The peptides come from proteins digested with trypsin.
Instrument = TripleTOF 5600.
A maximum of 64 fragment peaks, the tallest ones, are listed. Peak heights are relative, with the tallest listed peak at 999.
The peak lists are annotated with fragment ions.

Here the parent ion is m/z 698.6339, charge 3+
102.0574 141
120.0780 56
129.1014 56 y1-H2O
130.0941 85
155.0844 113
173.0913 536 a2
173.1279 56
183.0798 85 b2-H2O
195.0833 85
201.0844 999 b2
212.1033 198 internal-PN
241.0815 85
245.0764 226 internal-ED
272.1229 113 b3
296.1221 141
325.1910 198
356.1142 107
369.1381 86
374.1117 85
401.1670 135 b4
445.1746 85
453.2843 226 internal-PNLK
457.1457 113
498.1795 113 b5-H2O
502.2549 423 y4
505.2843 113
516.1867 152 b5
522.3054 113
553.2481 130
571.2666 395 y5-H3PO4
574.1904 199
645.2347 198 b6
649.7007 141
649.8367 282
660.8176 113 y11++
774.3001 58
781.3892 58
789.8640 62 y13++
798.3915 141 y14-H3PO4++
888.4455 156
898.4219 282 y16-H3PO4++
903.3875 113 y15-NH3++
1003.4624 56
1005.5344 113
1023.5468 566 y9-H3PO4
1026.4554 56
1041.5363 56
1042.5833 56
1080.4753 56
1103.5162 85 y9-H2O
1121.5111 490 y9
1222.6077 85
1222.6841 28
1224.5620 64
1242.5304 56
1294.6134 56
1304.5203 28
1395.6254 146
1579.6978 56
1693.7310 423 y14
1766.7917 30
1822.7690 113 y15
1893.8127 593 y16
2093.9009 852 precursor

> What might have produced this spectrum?
AEAEDEEAQPNLKS(ph)PEEK (prob. 99%)

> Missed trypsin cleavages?
The peptide has 1, after K13.

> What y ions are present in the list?
y4, y9, y11, y13, y14, y15 and y16.

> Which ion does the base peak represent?
The m/z 201.0844 peak is b2, meaning the first 2 residues (AE), charge 1+.